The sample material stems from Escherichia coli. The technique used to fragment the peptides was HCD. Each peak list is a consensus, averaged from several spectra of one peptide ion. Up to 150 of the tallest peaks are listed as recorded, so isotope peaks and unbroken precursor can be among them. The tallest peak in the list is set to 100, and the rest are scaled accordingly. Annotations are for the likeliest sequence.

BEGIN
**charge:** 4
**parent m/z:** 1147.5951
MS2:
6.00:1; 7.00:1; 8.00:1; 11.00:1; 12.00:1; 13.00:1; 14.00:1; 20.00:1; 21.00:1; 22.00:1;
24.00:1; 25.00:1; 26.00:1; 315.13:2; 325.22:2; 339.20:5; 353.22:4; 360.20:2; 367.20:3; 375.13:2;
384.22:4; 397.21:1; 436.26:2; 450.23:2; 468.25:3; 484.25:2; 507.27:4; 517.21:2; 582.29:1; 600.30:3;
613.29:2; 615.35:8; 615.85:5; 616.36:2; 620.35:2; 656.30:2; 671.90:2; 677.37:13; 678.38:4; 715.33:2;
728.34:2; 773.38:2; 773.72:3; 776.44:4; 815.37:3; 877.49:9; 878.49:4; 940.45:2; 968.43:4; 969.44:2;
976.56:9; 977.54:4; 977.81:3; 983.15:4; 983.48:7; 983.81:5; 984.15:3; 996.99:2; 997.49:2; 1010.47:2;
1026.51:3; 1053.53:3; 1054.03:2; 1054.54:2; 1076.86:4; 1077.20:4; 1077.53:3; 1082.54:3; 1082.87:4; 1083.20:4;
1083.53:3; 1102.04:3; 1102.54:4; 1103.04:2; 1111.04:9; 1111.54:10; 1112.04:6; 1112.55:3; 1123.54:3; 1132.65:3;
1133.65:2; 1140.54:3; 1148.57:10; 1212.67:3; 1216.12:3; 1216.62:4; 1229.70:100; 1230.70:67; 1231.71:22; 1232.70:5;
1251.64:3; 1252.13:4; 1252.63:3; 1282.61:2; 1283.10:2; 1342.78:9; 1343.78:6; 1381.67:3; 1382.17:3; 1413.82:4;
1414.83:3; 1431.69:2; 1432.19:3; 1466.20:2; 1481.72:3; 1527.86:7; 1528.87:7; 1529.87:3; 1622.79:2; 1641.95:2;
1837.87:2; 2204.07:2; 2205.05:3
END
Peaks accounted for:
y3 360.20
y4 507.27
y5 620.35
y6 677.37
y7 776.44
y8 877.49
y9 976.56
y11 1132.65
y12 1229.70
y12^2+ 615.35
y13 1342.78
y13^2+ 671.90
y14 1413.82
y15 1527.86
b4 384.22
b6 600.30
b7 715.33
b18^2+ 940.45
b19^2+ 996.99
b20^2+ 1053.53
b21^2+ 1111.04
b23^2+ 1216.12
b24^2+ 1251.64
b26^2+ 1381.67
y12-NH3 1212.67
b4-NH3 367.20
b5-NH3 468.25
b6-H2O 582.29
b10-NH3 968.43
b15-NH3^2+ 773.38
b21-NH3 2204.07
b21-H2O^2+ 1102.04
internal-ENA 315.13
internal-AIPG 339.20
internal-PGVV 353.22
internal-MEN 375.13
internal-DPIA 397.21
internal-PIAMEN 656.30
y12^2+ isotope 615.85
y12^2+ 2nd isotope 616.36
y6 isotope 678.38
y8 isotope 878.49
b10-NH3 isotope 969.44
b19^2+ isotope 997.49
b20^2+ isotope 1054.03
b20^2+ 2nd isotope 1054.54
b21-H2O^2+ isotope 1102.54
b21-H2O^2+ 2nd isotope 1103.04
b21^2+ isotope 1111.54
b21^2+ 2nd isotope 1112.04
b21^2+ 3rd isotope 1112.55
y11 isotope 1133.65
b23^2+ isotope 1216.62
y12 isotope 1230.70
y12 2nd isotope 1231.71
y12 3rd isotope 1232.70
b24^2+ isotope 1252.13
b24^2+ 2nd isotope 1252.63
y13 isotope 1343.78
b26^2+ isotope 1382.17
y14 isotope 1414.83
y15 isotope 1528.87
y15 2nd isotope 1529.87
b21-NH3 isotope 2205.05
Peptide: QGVVTDN[+0.9840]GNVILDVHGMEILDPIAMENAINAIPGVVTVGLFANR, 95%
Modified residues: deamidation on N7 | Calculated monoisotopic mass: 4586.3513 Da | Protein match: Ribose-5-phosphate isomerase A (rpiA, P0A7Z0) | Residues: 158-201 | Organism: Escherichia coli